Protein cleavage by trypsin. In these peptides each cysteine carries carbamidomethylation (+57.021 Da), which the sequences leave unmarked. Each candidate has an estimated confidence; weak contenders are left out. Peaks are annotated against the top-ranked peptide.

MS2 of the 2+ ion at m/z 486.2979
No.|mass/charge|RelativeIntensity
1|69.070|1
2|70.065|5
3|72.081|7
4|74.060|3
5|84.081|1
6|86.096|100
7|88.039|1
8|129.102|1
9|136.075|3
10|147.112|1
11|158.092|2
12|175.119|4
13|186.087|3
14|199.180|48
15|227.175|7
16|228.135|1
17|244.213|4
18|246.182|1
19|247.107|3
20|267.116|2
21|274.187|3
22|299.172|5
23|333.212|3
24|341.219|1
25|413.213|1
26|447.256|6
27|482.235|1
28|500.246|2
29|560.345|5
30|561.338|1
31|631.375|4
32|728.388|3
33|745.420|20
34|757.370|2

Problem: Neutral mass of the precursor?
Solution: 970.581 Da, the result of (m/z minus 1.00728) times 2.

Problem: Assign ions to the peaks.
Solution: imm L/I (86.096) | a2 (199.180) | y7 (745.420) | imm V (72.081) | b2 (227.175) | y4 (447.256) | int. INA (299.172) | y5 (560.345) | y6 (631.375) | y3 (333.212) | int. NA (186.087) | y7-NH3 (728.388) | int. NA-CO (158.092) | y1 (147.112) | imm K-NH3 (84.081) | y1-H2O (129.102) | y2 (246.182) | int. IN (228.135) | int. NAIN (413.213) | b3 (341.219)

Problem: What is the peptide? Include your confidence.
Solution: LINAINSVK
Estimated confidence: 99%

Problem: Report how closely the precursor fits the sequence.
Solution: m/z calculated: 486.2978. Resulting error: +0.1 ppm.

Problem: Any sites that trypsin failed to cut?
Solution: There are none.